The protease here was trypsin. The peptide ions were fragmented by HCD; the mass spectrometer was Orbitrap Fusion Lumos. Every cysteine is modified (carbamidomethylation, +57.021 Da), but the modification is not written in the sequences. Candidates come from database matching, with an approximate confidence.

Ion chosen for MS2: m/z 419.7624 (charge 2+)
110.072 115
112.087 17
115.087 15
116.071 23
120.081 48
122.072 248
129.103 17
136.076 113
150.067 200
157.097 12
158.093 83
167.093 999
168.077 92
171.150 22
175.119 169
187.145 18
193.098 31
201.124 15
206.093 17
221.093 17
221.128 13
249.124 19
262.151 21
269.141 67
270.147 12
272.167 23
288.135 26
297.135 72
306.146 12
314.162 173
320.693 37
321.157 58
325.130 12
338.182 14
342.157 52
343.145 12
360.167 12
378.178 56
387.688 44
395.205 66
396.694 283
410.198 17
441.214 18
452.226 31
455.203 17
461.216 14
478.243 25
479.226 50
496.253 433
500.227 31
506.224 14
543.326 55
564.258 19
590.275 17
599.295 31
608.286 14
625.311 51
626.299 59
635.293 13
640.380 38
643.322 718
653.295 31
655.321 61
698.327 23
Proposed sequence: VVPPATVR
Certainty: probable
Elemental formula: C38H67N11O10
Monoisotopic mass: 837.5072 Da
Precursor mass error: +3.6 ppm
Intensity explained: 9%
Bonds covered: 3 of 7
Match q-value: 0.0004
Peak annotations: immonium R-NH3 112.087; y1-NH3 158.093; a2 171.150; y1 175.119; y5^2 272.167; y6^2 320.693; y5 543.326; y6 640.380